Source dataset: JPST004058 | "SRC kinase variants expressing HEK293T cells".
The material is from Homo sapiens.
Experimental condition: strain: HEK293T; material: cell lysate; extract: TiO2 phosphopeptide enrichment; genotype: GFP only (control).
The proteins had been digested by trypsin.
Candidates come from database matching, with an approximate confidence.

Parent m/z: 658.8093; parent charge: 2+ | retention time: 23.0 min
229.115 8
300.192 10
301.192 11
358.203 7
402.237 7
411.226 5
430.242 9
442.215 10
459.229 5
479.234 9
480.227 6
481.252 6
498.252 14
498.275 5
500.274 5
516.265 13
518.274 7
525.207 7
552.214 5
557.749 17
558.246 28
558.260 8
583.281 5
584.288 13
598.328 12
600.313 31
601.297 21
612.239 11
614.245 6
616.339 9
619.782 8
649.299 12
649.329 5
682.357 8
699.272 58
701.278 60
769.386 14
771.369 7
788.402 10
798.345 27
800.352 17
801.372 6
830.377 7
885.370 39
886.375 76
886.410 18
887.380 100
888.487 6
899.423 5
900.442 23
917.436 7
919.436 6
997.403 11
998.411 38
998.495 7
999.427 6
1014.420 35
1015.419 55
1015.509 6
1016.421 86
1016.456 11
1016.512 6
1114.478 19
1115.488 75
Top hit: SNKGEEGGAGEPGK
Reliability: fairly confident
PTMs: none
Theoretical neutral mass: 1315.6004 Da
Mass error: +2.8 ppm
Share of listed intensity explained: 22%
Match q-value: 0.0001
Source protein: Collagen alpha-1(XIX) chain (COL19A1, Q14993)
Protein positions: 708-721
Measured neutral mass: 1315.604 Da
Fragment annotation:
301.192 y3
801.372 y9
558.260 y12++
830.377 b9
887.380 b10
1016.421 b11
998.411 b11-H2O